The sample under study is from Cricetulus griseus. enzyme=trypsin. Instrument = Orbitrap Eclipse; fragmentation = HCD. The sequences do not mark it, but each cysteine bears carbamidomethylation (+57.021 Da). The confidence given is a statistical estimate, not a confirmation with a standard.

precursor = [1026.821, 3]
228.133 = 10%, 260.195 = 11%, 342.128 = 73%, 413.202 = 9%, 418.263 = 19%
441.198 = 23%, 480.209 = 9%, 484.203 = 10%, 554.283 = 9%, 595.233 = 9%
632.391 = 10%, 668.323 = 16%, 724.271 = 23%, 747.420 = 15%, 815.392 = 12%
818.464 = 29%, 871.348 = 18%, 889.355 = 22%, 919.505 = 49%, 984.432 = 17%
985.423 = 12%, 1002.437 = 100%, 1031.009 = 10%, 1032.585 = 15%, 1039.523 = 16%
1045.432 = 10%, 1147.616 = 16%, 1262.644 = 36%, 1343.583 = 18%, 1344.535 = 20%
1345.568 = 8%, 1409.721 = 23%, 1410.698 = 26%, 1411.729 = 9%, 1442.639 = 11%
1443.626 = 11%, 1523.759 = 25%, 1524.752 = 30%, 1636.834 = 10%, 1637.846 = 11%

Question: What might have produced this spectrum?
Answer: EPVGDDEFIPEDVLNFDDLTADTLSALK
Confidence in the match: very strong

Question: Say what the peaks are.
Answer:
int(LN)	228.133
y2	260.195
int(PED)	342.128
y4	418.263
int(PEDV)	441.198
b5-H2O	480.209
int(PVGDD)	484.203
int(PEDVL)	554.283
b6-H2O	595.233
y6	632.391
int(PEDVLN)	668.323
b7-H2O	724.271
y7	747.420
y8	818.464
b8-H2O	871.348
b8	889.355
y9	919.505
b9-H2O	984.432
b9	1002.437
y10	1032.585
y11	1147.616
y12	1262.644
b12	1343.583
y13	1409.721
b13	1442.639
y14	1523.759
y14 iso1	1524.752
y15	1636.834
y15 iso1	1637.846

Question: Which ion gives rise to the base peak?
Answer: The peak at m/z 1002.437 is the ion b9, which here means the first 9 residues (EPVGDDEFI), charge 1+.

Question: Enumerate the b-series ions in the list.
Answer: b8, b9, b12 and b13.

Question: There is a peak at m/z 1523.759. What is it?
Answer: m/z 1523.759 corresponds to y14, i.e. the last 14 residues (NFDDLTADTLSALK), charge 1+.

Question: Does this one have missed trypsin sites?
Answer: Count: 0.